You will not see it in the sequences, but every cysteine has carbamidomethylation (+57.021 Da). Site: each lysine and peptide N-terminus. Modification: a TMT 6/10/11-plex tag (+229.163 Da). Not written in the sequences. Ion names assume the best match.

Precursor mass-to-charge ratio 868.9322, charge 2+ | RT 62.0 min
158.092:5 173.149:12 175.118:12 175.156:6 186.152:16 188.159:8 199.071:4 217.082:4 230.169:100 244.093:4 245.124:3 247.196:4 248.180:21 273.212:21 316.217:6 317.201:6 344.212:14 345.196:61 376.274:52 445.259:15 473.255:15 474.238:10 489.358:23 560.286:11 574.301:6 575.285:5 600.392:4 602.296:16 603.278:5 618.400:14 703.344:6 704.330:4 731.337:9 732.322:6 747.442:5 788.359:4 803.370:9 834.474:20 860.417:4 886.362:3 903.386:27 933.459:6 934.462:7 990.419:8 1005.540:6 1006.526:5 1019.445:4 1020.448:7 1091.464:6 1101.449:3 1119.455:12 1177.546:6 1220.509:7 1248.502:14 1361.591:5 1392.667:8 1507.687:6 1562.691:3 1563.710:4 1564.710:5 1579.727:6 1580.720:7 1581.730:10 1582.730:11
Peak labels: whole tag (230.169), a1 (316.217), b1 (344.212), y1 (376.274), a2 (445.259), b2 (473.255), y2 (489.358), a3 (574.301), y3-H2O (600.392), b3 (602.296), y3 (618.400), a4 (703.344), b4 (731.337), y4 (747.442), b5 (788.359), y5 (834.474), precursor-NH3++ (860.417), b6-NH3 (886.362), b6 (903.386), b7 (990.419), y7 (1006.526), a8 (1091.464), b8-H2O (1101.449), b8 (1119.455), a9 (1220.509), b9 (1248.502), b10 (1361.591)
Interpretation: NEEEGN[Deamidated]SEEIK, 0.95
Mods: deamidation on N6; Chemical formula: C66[13C]8H119N15[15N]2O30; Monoisotopic mass: 1735.8518 Da; Mass error: -1.1 ppm; Explained intensity: 55%; Protein's organism: Homo sapiens; Order not shown by the fragments: none

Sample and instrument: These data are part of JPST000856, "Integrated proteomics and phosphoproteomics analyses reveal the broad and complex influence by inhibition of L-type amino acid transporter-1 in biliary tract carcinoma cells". The origin of the sample is Homo sapiens. Experimental condition: strain: KKU-055; material: biliary tract cancer cells; extract: whole proteome. Proteins were digested with trypsin. The data come from Q Exactive.